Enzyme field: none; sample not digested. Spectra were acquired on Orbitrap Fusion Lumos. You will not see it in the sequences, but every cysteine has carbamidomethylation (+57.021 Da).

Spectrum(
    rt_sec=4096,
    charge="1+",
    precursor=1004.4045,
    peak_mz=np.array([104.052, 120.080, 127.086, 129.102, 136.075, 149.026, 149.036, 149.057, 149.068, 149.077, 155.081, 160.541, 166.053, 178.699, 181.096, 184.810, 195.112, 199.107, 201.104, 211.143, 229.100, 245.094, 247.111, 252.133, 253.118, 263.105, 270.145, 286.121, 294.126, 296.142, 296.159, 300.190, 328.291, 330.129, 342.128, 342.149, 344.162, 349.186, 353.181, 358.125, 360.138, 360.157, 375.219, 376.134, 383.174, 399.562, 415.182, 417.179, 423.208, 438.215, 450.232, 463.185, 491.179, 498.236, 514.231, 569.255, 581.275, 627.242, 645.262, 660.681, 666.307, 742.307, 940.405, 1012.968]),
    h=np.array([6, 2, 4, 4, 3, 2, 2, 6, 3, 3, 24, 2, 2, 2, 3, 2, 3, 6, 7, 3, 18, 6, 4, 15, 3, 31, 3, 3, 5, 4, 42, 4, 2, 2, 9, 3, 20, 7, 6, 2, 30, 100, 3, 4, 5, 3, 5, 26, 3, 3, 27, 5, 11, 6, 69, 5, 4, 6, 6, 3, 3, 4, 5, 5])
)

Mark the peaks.
M immonium = 104.052; int(PG-CO) = 127.086; int(PG) = 155.081; y1 = 166.053; int(PP) = 195.112; y2-CH4SO = 199.107; a2 = 201.104; b2 = 229.100; y2-H2O = 245.094; int(PGP) = 252.133; y2 = 263.105; int(MPG) = 286.121; y3-CH4SO = 296.159; y3-H2O = 342.149; int(PGPP) = 349.186; y4-CH4SO = 353.181; b3 = 360.138; y3 = 360.157; int(MPGP) = 383.174; y4 = 417.179; y5-CH4SO = 450.232; a4 = 463.185; b4 = 491.179; y5 = 514.231; y6-CH4SO = 581.275; b6-H2O = 627.242; b7 = 742.307; p-CH4SO = 940.405

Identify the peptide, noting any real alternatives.
MPMMPGPPM(ox) - very high

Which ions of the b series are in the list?
b2, b3, b4 and b7.

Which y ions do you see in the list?
y1, y2, y3, y4 and y5.